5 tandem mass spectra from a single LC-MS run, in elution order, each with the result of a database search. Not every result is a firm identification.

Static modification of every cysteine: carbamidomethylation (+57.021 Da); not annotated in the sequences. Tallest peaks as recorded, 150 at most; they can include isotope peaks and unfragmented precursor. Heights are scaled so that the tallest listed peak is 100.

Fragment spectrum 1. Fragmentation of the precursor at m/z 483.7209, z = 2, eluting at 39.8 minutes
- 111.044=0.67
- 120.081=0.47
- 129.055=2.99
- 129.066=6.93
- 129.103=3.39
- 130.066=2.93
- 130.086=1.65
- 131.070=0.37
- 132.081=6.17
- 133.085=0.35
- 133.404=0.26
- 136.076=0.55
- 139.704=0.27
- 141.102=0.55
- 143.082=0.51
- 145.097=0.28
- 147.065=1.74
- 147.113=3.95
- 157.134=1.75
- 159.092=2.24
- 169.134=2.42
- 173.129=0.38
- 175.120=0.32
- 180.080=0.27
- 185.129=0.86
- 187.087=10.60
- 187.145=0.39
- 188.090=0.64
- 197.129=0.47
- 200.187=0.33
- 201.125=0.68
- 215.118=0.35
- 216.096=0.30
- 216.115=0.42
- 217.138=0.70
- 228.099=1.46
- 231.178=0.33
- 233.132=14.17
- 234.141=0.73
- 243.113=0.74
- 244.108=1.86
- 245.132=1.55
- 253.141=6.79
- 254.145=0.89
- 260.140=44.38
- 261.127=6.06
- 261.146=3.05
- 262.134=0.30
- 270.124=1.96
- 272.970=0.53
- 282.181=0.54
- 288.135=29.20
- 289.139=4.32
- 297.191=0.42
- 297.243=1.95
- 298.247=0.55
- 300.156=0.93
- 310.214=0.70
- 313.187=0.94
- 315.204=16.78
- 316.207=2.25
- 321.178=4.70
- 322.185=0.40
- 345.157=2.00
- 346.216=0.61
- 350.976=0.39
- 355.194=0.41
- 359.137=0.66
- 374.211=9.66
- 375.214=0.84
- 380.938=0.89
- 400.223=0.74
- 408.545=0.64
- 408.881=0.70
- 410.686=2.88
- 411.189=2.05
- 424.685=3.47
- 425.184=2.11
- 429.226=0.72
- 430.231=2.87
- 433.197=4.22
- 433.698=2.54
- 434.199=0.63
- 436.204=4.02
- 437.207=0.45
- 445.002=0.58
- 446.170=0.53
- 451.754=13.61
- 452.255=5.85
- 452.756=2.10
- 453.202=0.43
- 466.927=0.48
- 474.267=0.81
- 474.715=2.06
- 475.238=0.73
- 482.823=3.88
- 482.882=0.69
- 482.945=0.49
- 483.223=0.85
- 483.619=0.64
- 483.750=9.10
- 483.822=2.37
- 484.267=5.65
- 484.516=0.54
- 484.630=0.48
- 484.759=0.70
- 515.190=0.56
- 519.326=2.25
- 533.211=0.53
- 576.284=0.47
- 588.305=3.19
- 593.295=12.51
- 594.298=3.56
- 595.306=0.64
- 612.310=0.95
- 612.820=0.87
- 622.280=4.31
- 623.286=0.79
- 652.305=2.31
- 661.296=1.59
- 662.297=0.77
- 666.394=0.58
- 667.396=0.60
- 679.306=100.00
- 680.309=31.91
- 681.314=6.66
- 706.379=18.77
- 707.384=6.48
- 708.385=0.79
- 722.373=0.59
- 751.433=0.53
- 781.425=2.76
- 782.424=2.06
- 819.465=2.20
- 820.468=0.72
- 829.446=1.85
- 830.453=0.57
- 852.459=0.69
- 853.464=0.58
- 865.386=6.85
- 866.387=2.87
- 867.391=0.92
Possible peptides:
1. TWGWDSSK 99%
Order taken from the database: none
Ions assigned: 129.10: y(1)-H2O | 130.09: y(1)-NH3 | 147.11: y(1) | 159.09: imm. W | 216.12: internal WG-CO | 244.11: internal WG | 260.14: a(2) | 261.15: a(2) iso1 | 270.12: b(2)-H2O | 288.14: b(2) | 289.14: b(2) iso1 | 321.18: y(3) | 345.16: b(3) | 359.14: internal GWD | 424.69: y(7)-NH3(2+) | 425.18: y(7)-NH3(2+) iso1 | 433.20: y(7)(2+) | 433.70: y(7)(2+) iso1 | 434.20: y(7)(2+) iso2 | 436.20: y(4) | 437.21: y(4) iso1 | 446.17: internal GWDS | 474.72: prec-H2O(2+) | 622.28: y(5) | 623.29: y(5) iso1 | 661.30: y(6)-H2O | 662.30: y(6)-H2O iso1 | 679.31: y(6) | 680.31: y(6) iso1 | 681.31: y(6) iso2 | 865.39: y(7) | 866.39: y(7) iso1 | 867.39: y(7) iso2

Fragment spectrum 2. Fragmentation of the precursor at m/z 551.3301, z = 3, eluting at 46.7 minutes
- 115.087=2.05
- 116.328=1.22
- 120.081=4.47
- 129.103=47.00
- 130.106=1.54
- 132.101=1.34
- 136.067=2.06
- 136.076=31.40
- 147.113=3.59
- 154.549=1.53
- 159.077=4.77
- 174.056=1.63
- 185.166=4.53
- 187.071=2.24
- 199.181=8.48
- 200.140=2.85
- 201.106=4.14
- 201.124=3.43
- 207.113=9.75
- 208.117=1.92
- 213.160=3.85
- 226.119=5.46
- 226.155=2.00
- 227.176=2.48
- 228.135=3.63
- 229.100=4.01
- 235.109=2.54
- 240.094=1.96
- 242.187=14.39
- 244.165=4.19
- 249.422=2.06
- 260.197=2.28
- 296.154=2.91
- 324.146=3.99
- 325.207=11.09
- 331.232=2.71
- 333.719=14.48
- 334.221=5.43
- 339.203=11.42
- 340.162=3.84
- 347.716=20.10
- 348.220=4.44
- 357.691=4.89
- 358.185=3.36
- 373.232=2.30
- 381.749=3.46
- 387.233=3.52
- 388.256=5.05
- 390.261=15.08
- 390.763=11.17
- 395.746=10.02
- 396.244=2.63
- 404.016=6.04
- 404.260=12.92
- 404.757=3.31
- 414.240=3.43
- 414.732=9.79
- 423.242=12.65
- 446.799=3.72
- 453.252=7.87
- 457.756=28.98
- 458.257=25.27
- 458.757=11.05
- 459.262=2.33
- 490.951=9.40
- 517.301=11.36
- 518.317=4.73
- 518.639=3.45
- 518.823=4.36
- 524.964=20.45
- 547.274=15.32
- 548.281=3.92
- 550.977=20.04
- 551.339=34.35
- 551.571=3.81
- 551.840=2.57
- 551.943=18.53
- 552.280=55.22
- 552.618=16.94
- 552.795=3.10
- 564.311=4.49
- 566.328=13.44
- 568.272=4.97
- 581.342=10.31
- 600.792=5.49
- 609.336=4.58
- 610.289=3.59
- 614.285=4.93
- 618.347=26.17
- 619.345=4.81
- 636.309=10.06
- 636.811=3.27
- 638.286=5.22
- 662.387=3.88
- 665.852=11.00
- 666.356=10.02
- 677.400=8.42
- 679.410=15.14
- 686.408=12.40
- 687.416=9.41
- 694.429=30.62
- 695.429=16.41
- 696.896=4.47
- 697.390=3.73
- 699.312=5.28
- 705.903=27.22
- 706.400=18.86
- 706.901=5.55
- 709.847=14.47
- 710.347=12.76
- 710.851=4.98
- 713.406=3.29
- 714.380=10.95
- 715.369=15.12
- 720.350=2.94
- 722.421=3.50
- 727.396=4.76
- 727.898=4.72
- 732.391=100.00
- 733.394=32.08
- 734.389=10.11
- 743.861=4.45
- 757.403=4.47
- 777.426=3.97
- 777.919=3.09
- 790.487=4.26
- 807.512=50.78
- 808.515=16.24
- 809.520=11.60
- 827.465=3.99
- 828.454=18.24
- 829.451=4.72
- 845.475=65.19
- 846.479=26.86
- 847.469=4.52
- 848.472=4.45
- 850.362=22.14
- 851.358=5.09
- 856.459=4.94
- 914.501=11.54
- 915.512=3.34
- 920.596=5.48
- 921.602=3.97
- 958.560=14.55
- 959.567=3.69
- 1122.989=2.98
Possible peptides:
1. LKPQNLLINTEGAIK 99%
Order taken from the database: L1-K2, P3-N5
Ions assigned: 129.10: y(1)-H2O | 130.11: y(1)-H2O iso1 | 147.11: y(1) | 159.08: internal EG-CO | 187.07: internal EG | 199.18: internal LL-CO | 200.14: internal NL-CO | 226.12: internal PQ | 226.16: internal KP | 227.18: internal LL | 228.14: internal NL | 242.19: b(2) | 260.20: y(2) | 331.23: y(3) | 339.20: b(6)-NH3(2+) | 340.16: internal PQN | 347.72: b(6)(2+) | 348.22: b(6)(2+) iso1 | 357.69: y(7)-H2O(2+) | 358.19: y(7)-NH3(2+) | 388.26: y(4) | 395.75: b(7)-NH3(2+) | 396.24: b(7)-NH3(2+) iso1 | 404.26: b(7)(2+) | 414.24: y(8)-H2O(2+) | 414.73: y(8)-NH3(2+) | 423.24: y(8)(2+) | 517.30: y(5) | 564.31: b(5)-NH3 | 566.33: internal PQNLL | 581.34: b(5) | 618.35: y(6) | 619.35: y(6) iso1 | 677.40: b(6)-NH3 | 679.41: internal PQNLLI | 694.43: b(6) | 695.43: b(6) iso1 | 696.90: b(13)(2+) | 705.90: y(13)(2+) | 706.40: y(13)(2+) iso1 | 706.90: y(13)(2+) iso2 | 714.38: y(7)-H2O | 715.37: y(7)-NH3 | 732.39: y(7) | 733.39: y(7) iso1 | 790.49: b(7)-NH3 | 807.51: b(7) | 808.52: b(7) iso1 | 809.52: b(7) iso2 | 827.47: y(8)-H2O | 828.45: y(8)-NH3 | 829.45: y(8)-NH3 iso1 | 845.48: y(8) | 846.48: y(8) iso1 | 920.60: b(8) | 921.60: b(8) iso1 | 958.56: y(9) | 959.57: y(9) iso1

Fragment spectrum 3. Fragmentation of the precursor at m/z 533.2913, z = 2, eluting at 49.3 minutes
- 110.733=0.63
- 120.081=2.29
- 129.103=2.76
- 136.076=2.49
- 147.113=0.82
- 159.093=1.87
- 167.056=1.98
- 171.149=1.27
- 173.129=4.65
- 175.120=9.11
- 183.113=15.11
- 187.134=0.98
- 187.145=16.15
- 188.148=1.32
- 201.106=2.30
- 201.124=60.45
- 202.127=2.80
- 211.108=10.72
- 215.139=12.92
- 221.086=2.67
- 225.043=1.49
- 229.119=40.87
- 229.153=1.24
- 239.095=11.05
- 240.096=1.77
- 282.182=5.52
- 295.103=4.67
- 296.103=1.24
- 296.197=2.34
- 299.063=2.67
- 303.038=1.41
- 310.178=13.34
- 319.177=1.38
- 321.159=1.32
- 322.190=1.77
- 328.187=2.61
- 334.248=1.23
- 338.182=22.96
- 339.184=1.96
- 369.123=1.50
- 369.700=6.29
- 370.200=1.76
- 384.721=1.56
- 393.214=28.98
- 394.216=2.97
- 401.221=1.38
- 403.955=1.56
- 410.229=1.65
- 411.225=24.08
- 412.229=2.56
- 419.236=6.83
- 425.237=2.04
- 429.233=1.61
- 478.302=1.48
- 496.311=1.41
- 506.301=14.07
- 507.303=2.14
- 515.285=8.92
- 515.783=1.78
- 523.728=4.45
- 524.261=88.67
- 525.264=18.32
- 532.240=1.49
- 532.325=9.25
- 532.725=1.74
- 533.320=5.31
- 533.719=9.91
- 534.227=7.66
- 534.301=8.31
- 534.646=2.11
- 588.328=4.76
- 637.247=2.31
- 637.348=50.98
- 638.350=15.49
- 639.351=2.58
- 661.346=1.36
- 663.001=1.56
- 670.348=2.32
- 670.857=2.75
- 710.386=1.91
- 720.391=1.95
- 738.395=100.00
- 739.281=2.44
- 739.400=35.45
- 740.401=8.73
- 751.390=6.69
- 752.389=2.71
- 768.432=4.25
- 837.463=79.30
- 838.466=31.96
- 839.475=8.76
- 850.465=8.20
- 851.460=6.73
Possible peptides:
1. EVVTLWYR 99%
Order taken from the database: E1-V2
Ions assigned: 136.08: imm. Y | 159.09: imm. W | 175.12: y(1) | 187.15: internal TL-CO | 188.15: internal TL-CO iso1 | 201.12: a(2) | 202.13: a(2) iso1 | 211.11: b(2)-H2O | 215.14: internal TL | 229.12: b(2) | 310.18: b(3)-H2O | 319.18: y(4)(2+) | 321.16: y(2)-NH3 | 328.19: b(3) | 338.18: y(2) | 339.18: y(2) iso1 | 369.70: y(5)(2+) | 370.20: y(5)(2+) iso1 | 401.22: internal TLW | 410.23: y(6)-H2O(2+) | 411.23: b(4)-H2O | 412.23: b(4)-H2O iso1 | 419.24: y(6)(2+) | 429.23: b(4) | 524.26: y(3) | 525.26: y(3) iso1 | 637.35: y(4) | 638.35: y(4) iso1 | 639.35: y(4) iso2 | 710.39: b(6)-H2O | 720.39: y(5)-H2O | 738.40: y(5) | 739.40: y(5) iso1 | 740.40: y(5) iso2 | 837.46: y(6) | 838.47: y(6) iso1 | 839.48: y(6) iso2

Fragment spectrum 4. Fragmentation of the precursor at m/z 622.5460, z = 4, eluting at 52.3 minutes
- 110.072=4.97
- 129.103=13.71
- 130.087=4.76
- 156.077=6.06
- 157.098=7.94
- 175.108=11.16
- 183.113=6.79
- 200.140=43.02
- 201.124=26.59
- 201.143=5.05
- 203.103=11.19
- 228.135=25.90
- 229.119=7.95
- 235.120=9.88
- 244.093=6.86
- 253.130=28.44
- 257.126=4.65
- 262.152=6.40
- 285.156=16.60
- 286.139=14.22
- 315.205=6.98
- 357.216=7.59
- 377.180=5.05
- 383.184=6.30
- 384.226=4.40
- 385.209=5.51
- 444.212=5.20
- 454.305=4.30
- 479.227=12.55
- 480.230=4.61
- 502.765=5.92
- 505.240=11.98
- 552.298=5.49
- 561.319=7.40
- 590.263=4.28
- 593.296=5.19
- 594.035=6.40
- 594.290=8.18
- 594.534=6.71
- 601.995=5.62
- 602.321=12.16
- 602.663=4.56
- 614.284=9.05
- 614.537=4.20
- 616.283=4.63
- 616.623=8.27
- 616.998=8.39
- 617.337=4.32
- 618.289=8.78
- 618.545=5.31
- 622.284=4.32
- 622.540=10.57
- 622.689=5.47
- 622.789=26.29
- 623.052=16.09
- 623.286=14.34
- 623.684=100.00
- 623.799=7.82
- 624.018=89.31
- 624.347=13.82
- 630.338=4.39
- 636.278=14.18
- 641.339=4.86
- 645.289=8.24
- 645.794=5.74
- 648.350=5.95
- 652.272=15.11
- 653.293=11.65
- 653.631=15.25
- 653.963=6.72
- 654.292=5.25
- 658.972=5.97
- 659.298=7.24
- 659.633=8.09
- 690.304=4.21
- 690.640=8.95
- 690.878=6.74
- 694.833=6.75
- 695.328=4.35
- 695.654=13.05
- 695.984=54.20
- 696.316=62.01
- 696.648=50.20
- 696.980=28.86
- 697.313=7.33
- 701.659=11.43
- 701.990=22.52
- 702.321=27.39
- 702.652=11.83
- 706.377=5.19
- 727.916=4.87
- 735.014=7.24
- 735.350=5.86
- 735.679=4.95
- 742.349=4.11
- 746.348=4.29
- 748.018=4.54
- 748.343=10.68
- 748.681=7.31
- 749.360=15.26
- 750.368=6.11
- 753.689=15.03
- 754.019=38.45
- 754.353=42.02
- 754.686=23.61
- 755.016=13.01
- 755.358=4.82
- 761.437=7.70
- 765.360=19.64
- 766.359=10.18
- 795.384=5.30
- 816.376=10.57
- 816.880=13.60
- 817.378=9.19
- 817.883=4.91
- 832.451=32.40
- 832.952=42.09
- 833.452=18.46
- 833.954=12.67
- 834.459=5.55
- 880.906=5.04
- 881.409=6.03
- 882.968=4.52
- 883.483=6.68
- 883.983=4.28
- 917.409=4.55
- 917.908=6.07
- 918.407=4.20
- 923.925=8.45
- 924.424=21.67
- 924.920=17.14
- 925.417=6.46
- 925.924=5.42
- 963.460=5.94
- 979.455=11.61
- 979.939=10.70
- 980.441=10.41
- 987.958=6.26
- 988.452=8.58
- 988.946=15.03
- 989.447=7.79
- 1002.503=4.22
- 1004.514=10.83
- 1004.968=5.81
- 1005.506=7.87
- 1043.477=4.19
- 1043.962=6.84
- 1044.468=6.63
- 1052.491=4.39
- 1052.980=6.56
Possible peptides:
1. N[Deamidated]LGVQQSQGWVHYMIHEPEPH 30%
2. NLGVQQ[Deamidated]SQGWVHYMIHEPEPH 25%
3. NLGVQQSQ[Deamidated]GWVHYMIHEPEPH 25%
4. NLGVQ[Deamidated]QSQGWVHYMIHEPEPH 15%
Ions assigned under the best match: 110.07: imm. H | 156.08: y(1) | 201.12: a(2) | 229.12: b(2) | 235.12: y(2)-H2O | 253.13: y(2) | 285.16: internal GVQ | 286.14: b(3) | 357.22: a(4) | 385.21: b(4) | 479.23: y(4) | 480.23: y(4) iso1 | 590.26: y(5)-H2O | 616.28: y(15)(3+) | 618.29: prec-NH3(4+) | 618.55: prec-NH3(4+) iso1 | 636.28: y(10)-H2O(2+) | 645.29: y(10)(2+) | 645.79: y(10)(2+) iso1 | 658.97: y(16)(3+) | 694.83: y(11)(2+) | 701.66: y(17)(3+) | 701.99: y(17)(3+) iso1 | 702.32: y(17)(3+) iso2 | 702.65: y(17)(3+) iso3 | 753.69: y(19)(3+) | 754.02: y(19)(3+) iso1 | 754.35: y(19)(3+) iso2 | 754.69: y(19)(3+) iso3 | 816.38: y(13)(2+) | 816.88: y(13)(2+) iso1 | 817.38: y(13)(2+) iso2 | 817.88: y(13)(2+) iso3 | 923.93: y(15)(2+) | 987.96: y(16)(2+) | 988.45: y(16)(2+) iso1 | 988.95: y(16)(2+) iso2 | 989.45: y(16)(2+) iso3 | 1004.97: b(17)(2+) | 1043.48: y(17)-NH3(2+)

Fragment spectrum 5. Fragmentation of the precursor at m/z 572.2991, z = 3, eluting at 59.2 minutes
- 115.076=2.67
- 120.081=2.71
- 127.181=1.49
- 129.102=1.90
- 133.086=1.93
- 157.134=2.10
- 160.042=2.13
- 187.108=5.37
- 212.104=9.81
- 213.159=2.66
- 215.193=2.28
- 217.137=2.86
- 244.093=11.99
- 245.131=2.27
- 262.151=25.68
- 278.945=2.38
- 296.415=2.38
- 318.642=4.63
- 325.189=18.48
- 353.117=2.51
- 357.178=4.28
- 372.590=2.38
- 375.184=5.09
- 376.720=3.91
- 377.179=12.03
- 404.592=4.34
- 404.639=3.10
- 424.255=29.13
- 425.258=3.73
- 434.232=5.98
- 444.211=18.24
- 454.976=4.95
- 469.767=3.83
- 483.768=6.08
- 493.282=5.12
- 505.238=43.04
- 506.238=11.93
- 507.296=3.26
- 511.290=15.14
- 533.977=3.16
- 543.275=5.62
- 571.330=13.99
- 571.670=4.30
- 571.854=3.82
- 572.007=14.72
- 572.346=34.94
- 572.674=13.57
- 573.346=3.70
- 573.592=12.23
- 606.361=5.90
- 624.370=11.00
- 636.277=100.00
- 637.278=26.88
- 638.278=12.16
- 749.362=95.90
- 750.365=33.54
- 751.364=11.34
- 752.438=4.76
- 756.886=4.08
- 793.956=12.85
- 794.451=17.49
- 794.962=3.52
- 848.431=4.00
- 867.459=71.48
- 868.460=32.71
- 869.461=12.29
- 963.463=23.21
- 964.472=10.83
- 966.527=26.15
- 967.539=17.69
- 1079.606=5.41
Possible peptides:
1. PNIVSLQDVLMQDSR 99%
Order taken from the database: P1-N2, S14-R15
Ions assigned: 187.11: internal VS | 212.10: b(2) | 213.16: internal IV | 217.14: internal LM-CO | 244.09: internal QD | 245.13: internal LM | 262.15: y(2) | 318.64: y(5)(2+) | 325.19: b(3) | 357.18: internal LQD | 375.18: y(6)(2+) | 377.18: y(3) | 424.26: b(4) | 425.26: b(4) iso1 | 444.21: internal SLQD | 493.28: b(5)-H2O | 505.24: y(4) | 506.24: y(4) iso1 | 511.29: b(5) | 606.36: b(6)-H2O | 624.37: b(6) | 636.28: y(5) | 637.28: y(5) iso1 | 638.28: y(5) iso2 | 749.36: y(6) | 750.37: y(6) iso1 | 751.36: y(6) iso2 | 752.44: b(7) | 848.43: y(7) | 867.46: b(8) | 868.46: b(8) iso1 | 869.46: b(8) iso2 | 963.46: y(8) | 964.47: y(8) iso1 | 966.53: b(9) | 967.54: b(9) iso1 | 1079.61: b(10)

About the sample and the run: organism=Homo sapiens. The experiment used HCD for fragmentation.